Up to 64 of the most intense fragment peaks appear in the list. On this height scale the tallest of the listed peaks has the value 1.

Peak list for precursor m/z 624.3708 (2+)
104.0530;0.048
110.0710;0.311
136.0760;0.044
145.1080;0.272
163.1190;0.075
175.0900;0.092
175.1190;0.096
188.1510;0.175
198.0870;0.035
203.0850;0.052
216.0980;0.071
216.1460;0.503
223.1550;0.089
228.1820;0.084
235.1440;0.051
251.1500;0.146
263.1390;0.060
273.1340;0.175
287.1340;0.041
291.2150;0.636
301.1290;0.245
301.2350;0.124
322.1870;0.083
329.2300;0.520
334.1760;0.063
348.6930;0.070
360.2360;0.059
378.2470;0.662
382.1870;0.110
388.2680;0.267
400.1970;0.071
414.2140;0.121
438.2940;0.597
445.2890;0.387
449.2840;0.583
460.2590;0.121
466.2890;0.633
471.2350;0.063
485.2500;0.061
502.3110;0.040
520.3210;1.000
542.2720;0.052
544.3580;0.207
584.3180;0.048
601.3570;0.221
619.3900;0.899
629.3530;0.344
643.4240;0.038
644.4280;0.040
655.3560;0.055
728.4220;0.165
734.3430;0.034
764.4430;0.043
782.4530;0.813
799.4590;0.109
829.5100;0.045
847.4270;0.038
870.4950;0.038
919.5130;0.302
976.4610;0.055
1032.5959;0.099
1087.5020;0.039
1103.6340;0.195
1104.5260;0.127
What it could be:
1) (+144.10)-ALHYVAASK(+144.10) | very strong, 99%
Elemental formula: C52[13C]6H94N14[15N]2O14; Matched intensity: 80%; Cleavages seen: 8 of 8; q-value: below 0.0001; Species: Mus musculus; Neutral mass: 1246.727 Da; Order not shown by the fragments: none
Peak assignments: 291.22 y1, 378.25 y2, 449.28 y3, 520.32 y4, 619.39 y5, 782.45 y6, 919.51 y7, 460.26 y7^2, 1032.60 y8, 216.15 b1, 329.23 b2, 466.29 b3, 629.35 b4, 728.42 b5, 799.46 b6, 870.50 b7, 360.24 y2-H2O, 502.31 y4-H2O, 764.44 y6-H2O, 188.15 a1, 301.24 a2, 438.29 a3, 601.36 a4, 223.16 int LH-CO, 235.14 int YV-CO, 251.15 int LH, 263.14 int YV, 273.13 int HY-CO, 301.13 int HY, 334.18 int YVA, 400.20 int HYV, 414.21 int LHY, 471.24 int HYVA, 110.07 immonium H, 136.08 immonium Y, 145.11 cleaved tag

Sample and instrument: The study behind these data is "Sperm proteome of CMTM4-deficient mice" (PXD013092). Organism of origin: Mus musculus. Experimental condition: material: sperm; itraq mix: Cmtm4 knockout and wild type. Enzyme used for proteolysis: trypsin. Instrument | Q Exactive.